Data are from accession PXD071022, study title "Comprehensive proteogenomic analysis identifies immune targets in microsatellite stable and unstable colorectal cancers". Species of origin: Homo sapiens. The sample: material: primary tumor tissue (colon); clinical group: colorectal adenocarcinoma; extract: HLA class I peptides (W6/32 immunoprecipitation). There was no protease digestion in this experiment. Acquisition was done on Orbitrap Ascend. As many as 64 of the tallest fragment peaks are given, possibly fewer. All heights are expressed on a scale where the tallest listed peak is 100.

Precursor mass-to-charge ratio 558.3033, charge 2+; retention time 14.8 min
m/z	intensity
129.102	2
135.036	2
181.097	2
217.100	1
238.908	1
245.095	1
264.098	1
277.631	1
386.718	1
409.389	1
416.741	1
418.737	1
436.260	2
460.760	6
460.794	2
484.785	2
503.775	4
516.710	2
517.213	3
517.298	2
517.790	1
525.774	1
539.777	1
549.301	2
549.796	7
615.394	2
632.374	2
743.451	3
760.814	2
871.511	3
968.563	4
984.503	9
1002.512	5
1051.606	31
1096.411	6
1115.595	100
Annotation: y5 (615.394); y6 (743.451); y7 (871.511); y7^2+ (436.260); y8 (968.563); y8^2+ (484.785); b2 (245.095); b8 (984.503); b2-CH4SO (181.097); a2 (217.100); precursor-H2O^2+ (549.301); precursor-NH3^2+ (549.796); precursor (1115.595)
Candidates, best first: {"M(+15.99)PQQARQKL": "99%"}
Monoisotopic mass: 1114.5917 Da
Explained intensity: 63%
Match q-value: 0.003
Species: Homo sapiens